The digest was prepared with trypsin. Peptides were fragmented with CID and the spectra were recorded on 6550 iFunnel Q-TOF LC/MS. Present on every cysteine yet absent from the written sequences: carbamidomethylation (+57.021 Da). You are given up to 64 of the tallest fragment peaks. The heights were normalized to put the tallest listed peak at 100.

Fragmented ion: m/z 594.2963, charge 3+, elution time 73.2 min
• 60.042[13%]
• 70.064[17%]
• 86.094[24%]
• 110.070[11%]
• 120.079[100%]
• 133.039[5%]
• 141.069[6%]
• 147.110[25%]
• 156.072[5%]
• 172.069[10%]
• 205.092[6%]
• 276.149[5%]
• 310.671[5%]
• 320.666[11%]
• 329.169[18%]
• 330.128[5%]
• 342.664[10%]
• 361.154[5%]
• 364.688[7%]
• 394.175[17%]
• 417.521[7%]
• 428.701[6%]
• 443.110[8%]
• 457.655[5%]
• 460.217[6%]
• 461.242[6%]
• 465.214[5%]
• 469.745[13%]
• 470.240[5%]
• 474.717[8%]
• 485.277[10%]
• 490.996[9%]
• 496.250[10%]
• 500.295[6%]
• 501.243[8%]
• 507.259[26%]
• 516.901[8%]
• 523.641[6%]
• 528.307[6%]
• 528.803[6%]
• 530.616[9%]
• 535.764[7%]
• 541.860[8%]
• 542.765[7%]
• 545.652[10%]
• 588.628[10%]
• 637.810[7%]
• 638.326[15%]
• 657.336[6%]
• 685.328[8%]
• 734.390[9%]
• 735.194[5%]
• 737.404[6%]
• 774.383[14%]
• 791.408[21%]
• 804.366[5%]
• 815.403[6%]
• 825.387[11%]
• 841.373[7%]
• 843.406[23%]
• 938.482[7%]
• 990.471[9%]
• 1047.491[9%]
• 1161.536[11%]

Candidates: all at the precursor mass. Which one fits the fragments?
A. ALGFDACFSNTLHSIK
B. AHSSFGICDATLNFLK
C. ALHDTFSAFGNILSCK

Option: C; peptide: ALHDTFSAFGNILSCK. The counts of b and y ions that match are 1 for A, 1 for B and 14 for C.

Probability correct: 99%
Fragment annotation: imm. L/I at 86.094 | imm. H at 110.070 | imm. F at 120.079 | y1 at 147.110 | y5(2+) at 310.671 | int. LSC at 361.154 | y3 at 394.175 | y8(2+) at 469.745 | y9-H2O(2+) at 496.250 | y4 at 507.259 | precursor-NH3(3+) at 588.628 | b12(2+) at 637.810 | a6 at 657.336 | b6 at 685.328 | y6 at 734.390 | y7-NH3 at 774.383 | y7 at 791.408 | a8 at 815.403 | b8-H2O at 825.387 | b8 at 843.406 | y8 at 938.482 | b9 at 990.471 | b10 at 1047.491 | b11 at 1161.536